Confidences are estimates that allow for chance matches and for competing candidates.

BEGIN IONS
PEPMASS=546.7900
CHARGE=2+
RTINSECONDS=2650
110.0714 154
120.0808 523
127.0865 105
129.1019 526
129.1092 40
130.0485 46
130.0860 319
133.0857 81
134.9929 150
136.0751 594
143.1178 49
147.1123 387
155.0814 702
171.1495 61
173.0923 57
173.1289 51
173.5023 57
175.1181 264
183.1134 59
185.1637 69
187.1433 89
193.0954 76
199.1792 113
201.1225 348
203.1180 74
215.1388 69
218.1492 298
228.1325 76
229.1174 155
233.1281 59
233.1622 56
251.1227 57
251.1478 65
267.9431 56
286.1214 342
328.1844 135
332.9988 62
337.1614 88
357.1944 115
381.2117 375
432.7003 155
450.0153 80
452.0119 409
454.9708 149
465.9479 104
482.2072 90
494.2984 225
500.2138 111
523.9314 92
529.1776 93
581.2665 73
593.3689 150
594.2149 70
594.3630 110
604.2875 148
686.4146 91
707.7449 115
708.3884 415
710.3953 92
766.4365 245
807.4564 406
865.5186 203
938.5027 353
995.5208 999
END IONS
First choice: PGMVDVLYAK
ID confidence: 0.99
Formula: C50H81N11O14S
Calculated mass: 1091.5685 Da
Mass error: -2.8 ppm
Share of listed intensity explained: 58%
Backbone bonds with an ion: 9 of 9
Protein: Activating signal cointegrator 1 complex subunit 1 (ASCC1, Q8N9N2)
Residues: 259-268
Taxon: Homo sapiens
Observed mass: 1091.565 Da
Interpreted peaks: 127.0865: a2; 129.1019: y1-H2O; 130.0860: y1-NH3; 136.0751: imm Y; 147.1123: y1; 155.0814: b2; 201.1225: y2-NH3; 218.1492: y2; 286.1214: b3; 328.1844: DVL internal; 381.2117: y3; 482.2072: b5-H2O; 494.2984: y4; 500.2138: b5; 581.2665: b6-H2O; 593.3689: y5; 708.3884: y6; 807.4564: y7; 938.5027: y8; 995.5208: y9

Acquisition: Material from Homo sapiens was analysed. Fragmentation mode: HCD.